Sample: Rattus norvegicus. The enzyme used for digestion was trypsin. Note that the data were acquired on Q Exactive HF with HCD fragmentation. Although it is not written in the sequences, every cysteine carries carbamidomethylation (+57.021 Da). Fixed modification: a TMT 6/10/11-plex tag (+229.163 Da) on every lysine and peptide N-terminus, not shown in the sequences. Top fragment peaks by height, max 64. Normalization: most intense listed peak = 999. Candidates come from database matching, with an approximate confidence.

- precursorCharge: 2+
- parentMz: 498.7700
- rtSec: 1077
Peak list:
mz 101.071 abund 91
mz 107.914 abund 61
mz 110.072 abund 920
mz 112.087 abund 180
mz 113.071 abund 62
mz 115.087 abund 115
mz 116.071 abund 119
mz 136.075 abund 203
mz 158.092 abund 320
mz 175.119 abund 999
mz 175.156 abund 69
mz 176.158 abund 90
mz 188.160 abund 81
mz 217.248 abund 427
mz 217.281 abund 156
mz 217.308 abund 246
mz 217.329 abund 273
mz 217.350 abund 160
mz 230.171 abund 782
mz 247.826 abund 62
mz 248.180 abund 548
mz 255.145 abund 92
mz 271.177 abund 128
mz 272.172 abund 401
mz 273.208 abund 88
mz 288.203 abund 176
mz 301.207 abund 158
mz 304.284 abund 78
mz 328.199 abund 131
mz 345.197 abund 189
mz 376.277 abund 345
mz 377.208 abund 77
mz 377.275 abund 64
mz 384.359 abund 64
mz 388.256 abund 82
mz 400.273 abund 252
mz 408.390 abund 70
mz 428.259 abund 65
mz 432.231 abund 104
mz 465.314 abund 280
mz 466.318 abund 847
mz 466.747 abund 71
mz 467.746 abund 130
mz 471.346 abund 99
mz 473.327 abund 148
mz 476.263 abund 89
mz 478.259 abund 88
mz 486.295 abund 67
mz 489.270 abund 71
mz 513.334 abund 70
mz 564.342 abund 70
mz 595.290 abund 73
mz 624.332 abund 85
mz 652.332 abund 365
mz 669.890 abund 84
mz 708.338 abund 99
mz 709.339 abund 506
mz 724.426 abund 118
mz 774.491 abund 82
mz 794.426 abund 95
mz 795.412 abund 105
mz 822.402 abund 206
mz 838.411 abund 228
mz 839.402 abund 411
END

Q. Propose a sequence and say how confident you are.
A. DSYGGLR
Probability correct: 0.90
Other possibilities: none

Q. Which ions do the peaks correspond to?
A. {"175.12": "y1 +R", "288.20": "y2 +L", "652.33": "y6", "345.20": "b1 +D", "432.23": "b2 +S", "595.29": "b3 +Y", "709.34": "b5 +GG", "158.09": "y1-NH3", "271.18": "y2-NH3", "328.20": "y3-NH3", "112.09": "immonium R-NH3", "136.08": "immonium Y", "230.17": "whole tag"}

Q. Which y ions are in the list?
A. y1, y2 and y6.

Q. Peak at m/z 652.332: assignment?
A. m/z 652.332, ion y6, the last 6 residues (SYGGLR), charge 1+.

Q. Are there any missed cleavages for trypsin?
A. Zero missed sites.

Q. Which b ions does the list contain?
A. b1, b2, b3 and b5.